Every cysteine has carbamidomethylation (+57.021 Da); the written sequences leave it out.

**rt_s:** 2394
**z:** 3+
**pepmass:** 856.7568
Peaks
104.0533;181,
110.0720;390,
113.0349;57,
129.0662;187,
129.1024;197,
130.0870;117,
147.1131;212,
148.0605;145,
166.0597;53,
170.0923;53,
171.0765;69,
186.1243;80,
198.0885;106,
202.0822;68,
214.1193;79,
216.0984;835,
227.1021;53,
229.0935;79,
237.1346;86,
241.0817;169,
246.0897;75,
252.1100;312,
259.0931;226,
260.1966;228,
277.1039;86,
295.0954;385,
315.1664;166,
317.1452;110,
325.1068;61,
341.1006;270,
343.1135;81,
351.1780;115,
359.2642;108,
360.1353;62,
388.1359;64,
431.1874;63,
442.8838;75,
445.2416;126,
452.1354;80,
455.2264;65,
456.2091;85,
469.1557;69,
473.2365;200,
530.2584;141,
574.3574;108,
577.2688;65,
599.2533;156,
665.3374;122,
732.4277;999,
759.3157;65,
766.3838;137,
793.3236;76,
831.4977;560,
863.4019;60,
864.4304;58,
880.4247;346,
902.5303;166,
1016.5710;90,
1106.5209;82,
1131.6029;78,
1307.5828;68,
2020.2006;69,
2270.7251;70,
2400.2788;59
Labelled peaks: 147.1131 y1, 260.1966 y2, 359.2642 y3, 574.3574 y5, 732.4277 y7, 831.4977 y8, 902.5303 y9, 1016.5710 y10, 216.0984 b2, 317.1452 b3, 431.1874 b4, 530.2584 b5, 766.3838 b7, 880.4247 b8, 1106.5209 b10, 1307.5828 b12, 129.1024 y1-H2O, 130.0870 y1-NH3, 198.0885 b2-H2O, 863.4019 b8-NH3, 186.1243 int NV-CO, 202.0822 int SN, 214.1193 int NV, 227.1021 int PE, 229.0935 int NN, 237.1346 int VH, 246.0897 int NM, 252.1100 int HN, 315.1664 int TNV, 351.1780 int VHN, 360.1353 int NMN, 104.0533 Imm-M, 110.0720 Imm-H
Best hit: TNTNVVHNPESNMNNAVGTTNVLK
Assignment confidence: secure
Mods: none
Matched intensity: 65%
Bond coverage: 16 of 23
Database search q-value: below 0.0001
Observed mass: 2567.249 Da
Stretches of unproven order: T1-N2, V6-H7, P9-E10, S11-N12, M13-N14, G18-T19, T20-N21

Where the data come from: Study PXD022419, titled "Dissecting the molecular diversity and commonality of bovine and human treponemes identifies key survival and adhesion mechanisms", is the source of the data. Recorded for this sample: material: cell pellet. Proteolytic enzyme: trypsin. Recorded on Q Exactive.